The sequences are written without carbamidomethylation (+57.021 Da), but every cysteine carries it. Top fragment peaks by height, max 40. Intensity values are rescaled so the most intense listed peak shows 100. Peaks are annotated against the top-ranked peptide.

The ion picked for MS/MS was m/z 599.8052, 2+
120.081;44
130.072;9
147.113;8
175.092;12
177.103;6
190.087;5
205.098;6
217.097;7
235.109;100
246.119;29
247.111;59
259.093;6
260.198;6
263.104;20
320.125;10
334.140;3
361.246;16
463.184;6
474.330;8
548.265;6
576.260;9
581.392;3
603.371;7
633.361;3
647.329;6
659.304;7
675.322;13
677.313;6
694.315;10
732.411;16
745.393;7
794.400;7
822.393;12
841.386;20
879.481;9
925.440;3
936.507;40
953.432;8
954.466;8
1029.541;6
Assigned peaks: 147.11 y1+, 260.20 y2+, 361.25 y3+, 474.33 y4+, 603.37 y5+, 732.41 y6+, 879.48 y7+, 936.51 y8+, 263.10 b2+, 320.13 b3+, 235.11 a2+, 177.10 internal FG-CO, 205.10 internal FG, 259.09 internal EE, 334.14 internal GFE, 463.18 internal GFEE, 120.08 imm(F)
Top hit: DFGFEEITIK - 0.99
Modified residues: none
Elemental formula: C56H83N11O18
Precursor error: +3.4 ppm
Protein: Threonine--tRNA ligase (thrS, Q57D65)
Position in protein: 419-428
Precursor neutral mass: 1197.596 Da
Stretches of unproven order: D1-F2

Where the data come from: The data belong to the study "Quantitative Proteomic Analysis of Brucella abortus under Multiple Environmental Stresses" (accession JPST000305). The sample originates from Brucella abortus. The sample: strain: 104-M; material: cells. The peptides result from digestion with trypsin. Which instrument? Q Exactive.